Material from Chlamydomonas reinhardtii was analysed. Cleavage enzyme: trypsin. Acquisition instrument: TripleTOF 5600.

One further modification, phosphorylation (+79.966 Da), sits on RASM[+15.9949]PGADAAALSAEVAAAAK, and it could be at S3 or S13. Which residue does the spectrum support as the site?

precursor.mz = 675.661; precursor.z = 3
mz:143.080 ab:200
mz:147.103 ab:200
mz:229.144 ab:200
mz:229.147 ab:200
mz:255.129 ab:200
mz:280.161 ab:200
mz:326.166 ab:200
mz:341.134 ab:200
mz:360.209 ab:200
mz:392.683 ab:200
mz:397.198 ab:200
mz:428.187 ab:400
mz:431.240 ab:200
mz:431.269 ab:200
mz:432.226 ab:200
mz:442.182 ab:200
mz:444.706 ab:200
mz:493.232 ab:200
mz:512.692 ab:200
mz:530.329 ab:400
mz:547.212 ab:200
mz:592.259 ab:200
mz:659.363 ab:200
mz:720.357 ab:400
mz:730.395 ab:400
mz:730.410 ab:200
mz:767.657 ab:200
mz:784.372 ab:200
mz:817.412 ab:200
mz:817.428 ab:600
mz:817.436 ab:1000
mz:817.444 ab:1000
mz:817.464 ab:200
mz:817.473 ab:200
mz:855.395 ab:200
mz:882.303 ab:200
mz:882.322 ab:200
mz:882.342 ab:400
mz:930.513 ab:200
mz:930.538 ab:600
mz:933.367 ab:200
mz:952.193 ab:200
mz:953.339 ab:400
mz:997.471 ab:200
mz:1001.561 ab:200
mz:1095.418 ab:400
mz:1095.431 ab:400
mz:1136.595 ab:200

S3, not S13, is consistent with y9 at 817.444, y10 at 930.538 and b9 at 953.339. The modification lies on S3, hence RAS[+79.9663]M[+15.9949]PGADAAALSAEVAAAAK.

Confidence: 0.99
Annotated peaks:
* 817.444 = y9
* 930.538 = y10
* 428.187 = b9-H3PO4 2+
* 530.329 = y6
* 953.339 = b9
* 1095.431 = b11
* 431.269 = y5
* 512.692 = b10 2+
* 659.363 = y7
* 730.410 = y8
* 784.372 = b17-H3PO4 2+
* 882.322 = b8
* 997.471 = b11-H3PO4
* 1001.561 = y11